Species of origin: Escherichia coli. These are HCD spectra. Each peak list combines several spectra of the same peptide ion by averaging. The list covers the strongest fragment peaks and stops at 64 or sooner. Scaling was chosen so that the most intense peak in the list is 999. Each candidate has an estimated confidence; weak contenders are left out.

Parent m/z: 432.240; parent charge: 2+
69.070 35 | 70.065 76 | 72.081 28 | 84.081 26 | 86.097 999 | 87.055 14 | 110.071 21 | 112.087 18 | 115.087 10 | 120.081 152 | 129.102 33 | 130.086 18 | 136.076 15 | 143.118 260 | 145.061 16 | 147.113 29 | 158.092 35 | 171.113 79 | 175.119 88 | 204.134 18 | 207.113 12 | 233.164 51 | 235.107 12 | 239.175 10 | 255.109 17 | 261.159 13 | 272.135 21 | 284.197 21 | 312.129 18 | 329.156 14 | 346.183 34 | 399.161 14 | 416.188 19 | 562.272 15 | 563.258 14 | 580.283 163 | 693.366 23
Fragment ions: [(86.097, "imm L/I"), (87.055, "imm N"), (112.087, "imm R-NH3"), (120.081, "imm F"), (143.118, "a2"), (145.061, "int SG"), (158.092, "y1-NH3"), (171.113, "b2"), (175.119, "y1"), (207.113, "int FS-CO"), (233.164, "int IF-CO"), (235.107, "int FS"), (261.159, "int IF"), (272.135, "y2-NH3"), (284.197, "b3"), (329.156, "y3-NH3"), (346.183, "y3"), (416.188, "y4-NH3"), (562.272, "y5-H2O"), (563.258, "y5-NH3"), (580.283, "y5"), (693.366, "y6")]
Sequences that fit:
1. GLIFSGNR (0.99)
Monoisotopic mass: 862.4661 Da
Backbone bonds with an ion: 4 of 7
Order not fixed by the main ion series: G1-L2, F4-S5, G6-N7